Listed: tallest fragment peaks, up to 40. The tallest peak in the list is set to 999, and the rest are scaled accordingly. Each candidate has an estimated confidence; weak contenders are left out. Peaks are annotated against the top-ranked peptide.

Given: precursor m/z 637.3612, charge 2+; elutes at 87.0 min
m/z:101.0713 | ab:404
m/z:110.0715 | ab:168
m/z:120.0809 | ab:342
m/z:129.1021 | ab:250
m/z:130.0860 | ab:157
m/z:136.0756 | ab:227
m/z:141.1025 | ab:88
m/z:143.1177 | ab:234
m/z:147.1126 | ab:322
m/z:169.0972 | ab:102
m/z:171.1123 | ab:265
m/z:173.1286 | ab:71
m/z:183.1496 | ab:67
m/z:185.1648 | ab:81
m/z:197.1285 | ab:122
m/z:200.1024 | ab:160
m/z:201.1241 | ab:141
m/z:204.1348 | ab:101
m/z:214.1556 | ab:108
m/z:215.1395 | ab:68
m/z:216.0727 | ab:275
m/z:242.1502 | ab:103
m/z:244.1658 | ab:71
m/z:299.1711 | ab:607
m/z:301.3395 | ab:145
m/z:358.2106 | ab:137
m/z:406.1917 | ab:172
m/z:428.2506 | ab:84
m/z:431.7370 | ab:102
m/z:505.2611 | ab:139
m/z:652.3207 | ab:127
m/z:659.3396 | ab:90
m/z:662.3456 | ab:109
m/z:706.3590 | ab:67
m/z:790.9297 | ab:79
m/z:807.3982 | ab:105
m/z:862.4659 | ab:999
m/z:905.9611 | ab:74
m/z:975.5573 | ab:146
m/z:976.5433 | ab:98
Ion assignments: {"immonium Q": 101.0713, "immonium F": 120.0809, "y1-18": 129.1021, "y1-17": 130.0860, "a2": 143.1177, "y1": 147.1126, "b2": 171.1123, "int. AQ": 200.1024, "y2": 204.1348, "int. QL-28": 214.1556, "int. QL": 242.1502, "b3": 299.1711, "int. PLF": 358.2106, "y4": 406.1917, "y8(2+)": 431.7370, "y5": 505.2611, "int. PLFVSD": 659.3396, "y8": 862.4659, "y9": 975.5573}
Possible identities:
#1 VAQLPLFVSDGK [99%]
Mods: none | Molecular formula: C59H96N14O17 | Precursor error: +0.0 ppm | Protein: Neuronal pentraxin-2 (Nptx2, O70340) | Residues: 295-306 | Species: Mus musculus | Order not fixed by the main ion series: V1-A2, P5-F7, S9-D10

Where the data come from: Taxonomy: Mus musculus. Sample details: strain: C57BL/10J; extract: SDS lysate, MED FASP LysC and trypsin digest. Proteolysis: trypsin. The peptide ions were fragmented by HCD; the mass spectrometer was Q Exactive HF.